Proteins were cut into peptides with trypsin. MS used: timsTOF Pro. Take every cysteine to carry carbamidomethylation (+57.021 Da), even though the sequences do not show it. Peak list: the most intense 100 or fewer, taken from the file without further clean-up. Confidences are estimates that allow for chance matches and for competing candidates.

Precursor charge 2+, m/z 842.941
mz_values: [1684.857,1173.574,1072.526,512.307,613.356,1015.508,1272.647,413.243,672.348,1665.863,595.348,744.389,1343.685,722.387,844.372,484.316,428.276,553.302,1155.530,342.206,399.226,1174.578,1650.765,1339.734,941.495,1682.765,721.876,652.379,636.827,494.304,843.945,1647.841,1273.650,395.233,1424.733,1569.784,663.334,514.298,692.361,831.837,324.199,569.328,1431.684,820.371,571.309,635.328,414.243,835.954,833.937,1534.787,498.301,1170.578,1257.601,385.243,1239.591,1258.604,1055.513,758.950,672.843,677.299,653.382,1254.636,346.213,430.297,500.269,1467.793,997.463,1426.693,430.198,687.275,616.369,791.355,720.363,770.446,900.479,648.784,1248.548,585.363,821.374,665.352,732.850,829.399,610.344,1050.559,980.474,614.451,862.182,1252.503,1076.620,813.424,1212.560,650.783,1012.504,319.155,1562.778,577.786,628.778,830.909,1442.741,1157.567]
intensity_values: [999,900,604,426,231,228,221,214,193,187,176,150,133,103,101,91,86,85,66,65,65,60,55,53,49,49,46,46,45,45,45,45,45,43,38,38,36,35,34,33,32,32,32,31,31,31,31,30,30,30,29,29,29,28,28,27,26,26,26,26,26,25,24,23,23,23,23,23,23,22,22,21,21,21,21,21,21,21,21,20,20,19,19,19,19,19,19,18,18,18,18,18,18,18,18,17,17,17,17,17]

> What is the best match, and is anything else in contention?
EIVAVTGDGVNDSPALK
Probability correct: 0.99

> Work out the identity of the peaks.
342.206 b3 | 385.243 a4 | 395.233 b4-H2O | 413.243 b4 | 414.243 b4 isotope | 484.316 a5 | 494.304 b5-H2O | 498.301 y5-NH3 | 512.307 b5 | 585.363 a6 | 595.348 b6-H2O | 613.356 b6 | 636.827 y13++ | 663.334 y14-H2O++ | 672.348 y14++ | 721.876 y15++ | 744.389 y7 | 833.937 p-H2O++ | 900.479 y9 | 941.495 b10 | 1015.508 y10 | 1055.513 y11-NH3 | 1072.526 y11 | 1170.578 b12 | 1173.574 y12 | 1174.578 y12 isotope | 1239.591 b13-H2O | 1254.636 y13-H2O | 1257.601 b13 | 1258.604 b13 isotope | 1272.647 y13 | 1273.650 y13 isotope | 1343.685 y14 | 1424.733 y15-H2O | 1442.741 y15

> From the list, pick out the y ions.
y7, y9, y10, y11, y12, y13, y14 and y15.

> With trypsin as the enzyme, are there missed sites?
It has none.

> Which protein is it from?
Cation-transporting P-type ATPase N-terminal domain-containing protein (L916_05273, W2JFA5), residues 765 to 781 (shared; other genes: 2).

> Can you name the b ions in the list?
b3, b4, b5, b6, b10, b12 and b13.